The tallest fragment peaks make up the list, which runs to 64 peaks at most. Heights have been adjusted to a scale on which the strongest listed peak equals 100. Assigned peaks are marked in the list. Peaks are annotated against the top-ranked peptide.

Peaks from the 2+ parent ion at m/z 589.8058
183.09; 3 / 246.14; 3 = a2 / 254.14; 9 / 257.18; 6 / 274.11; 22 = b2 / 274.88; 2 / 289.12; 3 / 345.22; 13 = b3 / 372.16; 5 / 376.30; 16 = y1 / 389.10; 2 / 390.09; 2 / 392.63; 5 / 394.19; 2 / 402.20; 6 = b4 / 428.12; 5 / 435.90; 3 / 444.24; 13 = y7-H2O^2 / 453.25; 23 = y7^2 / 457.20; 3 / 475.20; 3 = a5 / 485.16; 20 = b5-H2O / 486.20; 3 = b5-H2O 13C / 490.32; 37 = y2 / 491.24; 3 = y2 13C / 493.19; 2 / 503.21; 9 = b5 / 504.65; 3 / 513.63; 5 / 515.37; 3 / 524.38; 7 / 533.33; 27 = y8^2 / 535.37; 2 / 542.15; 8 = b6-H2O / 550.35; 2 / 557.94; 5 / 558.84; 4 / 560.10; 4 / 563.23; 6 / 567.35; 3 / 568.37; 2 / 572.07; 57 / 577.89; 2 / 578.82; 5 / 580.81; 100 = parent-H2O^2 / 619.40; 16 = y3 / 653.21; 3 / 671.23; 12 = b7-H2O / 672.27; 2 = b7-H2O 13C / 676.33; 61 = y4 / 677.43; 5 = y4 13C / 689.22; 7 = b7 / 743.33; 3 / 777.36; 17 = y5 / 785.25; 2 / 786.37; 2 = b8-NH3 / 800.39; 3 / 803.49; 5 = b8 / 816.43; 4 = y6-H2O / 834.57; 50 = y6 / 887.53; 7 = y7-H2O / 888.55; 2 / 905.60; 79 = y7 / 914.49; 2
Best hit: LC[Carbamidomethyl]AGTGENK[TMT6plex] (99%)
Mods: carbamidomethylation on C2 and a TMT 6/10/11-plex tag on K9
Theoretical neutral mass: 1177.5964 Da
Precursor error: +0.5 ppm
Share of listed intensity explained: 76%
Backbone bonds with an ion: 8 of 8
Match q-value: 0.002

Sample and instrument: The material is from Homo sapiens. The sample: material: bronchoalveolar lavage fluid supernatant; mixed groups: active TB pretreatment and end of treatment in one TMT set; extract: albumin and IgG depleted, C18 StageTip fractionated peptides; fraction: fraction 2. Protease for the digest: trypsin. Mass spectrometer: Orbitrap Fusion Lumos. Fragmentation method: CID. Fragment m/z values are accurate only to about 0.5.